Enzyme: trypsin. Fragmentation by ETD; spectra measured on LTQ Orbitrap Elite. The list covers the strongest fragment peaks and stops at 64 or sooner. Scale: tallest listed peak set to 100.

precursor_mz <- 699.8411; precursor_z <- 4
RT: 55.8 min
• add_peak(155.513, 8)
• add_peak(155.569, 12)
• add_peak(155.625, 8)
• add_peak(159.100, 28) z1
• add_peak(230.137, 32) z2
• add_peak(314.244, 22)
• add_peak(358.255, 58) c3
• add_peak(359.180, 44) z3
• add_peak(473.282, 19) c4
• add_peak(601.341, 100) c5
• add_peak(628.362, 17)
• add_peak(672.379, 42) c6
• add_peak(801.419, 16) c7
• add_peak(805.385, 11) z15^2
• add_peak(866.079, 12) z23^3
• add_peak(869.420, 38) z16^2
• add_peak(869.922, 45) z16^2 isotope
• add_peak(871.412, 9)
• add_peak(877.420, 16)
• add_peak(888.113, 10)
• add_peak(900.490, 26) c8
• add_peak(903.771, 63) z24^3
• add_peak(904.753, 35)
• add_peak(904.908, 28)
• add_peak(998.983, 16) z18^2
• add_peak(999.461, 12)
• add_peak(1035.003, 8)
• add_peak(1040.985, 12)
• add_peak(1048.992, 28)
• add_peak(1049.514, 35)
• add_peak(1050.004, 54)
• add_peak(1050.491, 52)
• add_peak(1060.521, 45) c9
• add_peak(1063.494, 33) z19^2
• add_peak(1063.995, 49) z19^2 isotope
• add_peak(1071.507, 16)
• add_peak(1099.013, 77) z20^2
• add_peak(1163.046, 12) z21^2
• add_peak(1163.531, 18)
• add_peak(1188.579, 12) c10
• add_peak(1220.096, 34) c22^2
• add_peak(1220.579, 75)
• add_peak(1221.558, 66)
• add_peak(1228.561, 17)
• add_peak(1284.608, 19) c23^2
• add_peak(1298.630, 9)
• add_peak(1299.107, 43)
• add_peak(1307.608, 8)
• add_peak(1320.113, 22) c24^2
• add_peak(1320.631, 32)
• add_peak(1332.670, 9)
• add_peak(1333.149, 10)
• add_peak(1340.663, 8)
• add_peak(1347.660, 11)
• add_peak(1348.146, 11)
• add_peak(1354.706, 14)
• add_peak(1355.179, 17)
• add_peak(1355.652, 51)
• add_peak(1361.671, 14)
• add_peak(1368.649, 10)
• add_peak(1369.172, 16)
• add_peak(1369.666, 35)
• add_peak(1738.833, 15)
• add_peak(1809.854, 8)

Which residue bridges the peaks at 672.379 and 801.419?
The residue mass of glutamate (E) is 129.043, which matches the gap of 129.040.

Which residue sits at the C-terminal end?
R (arginine).

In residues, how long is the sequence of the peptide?
It contains 25 residues.

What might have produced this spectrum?
ALRDQAEVC[Carbamidomethyl]QQQQAAPVDEAGREAR
P(correct): 99%
Other contenders: -

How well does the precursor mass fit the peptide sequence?
m/z calculated: 699.8415. Resulting error: -0.6 ppm.

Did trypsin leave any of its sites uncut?
The count is 2, after R3 and R22.

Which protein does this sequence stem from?
Spectrin alpha chain, erythrocytic 1 (Spta1, P08032), residues 955 to 979.

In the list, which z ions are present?
z1, z2, z3, z15, z16, z18, z19, z20, z21, z23 and z24.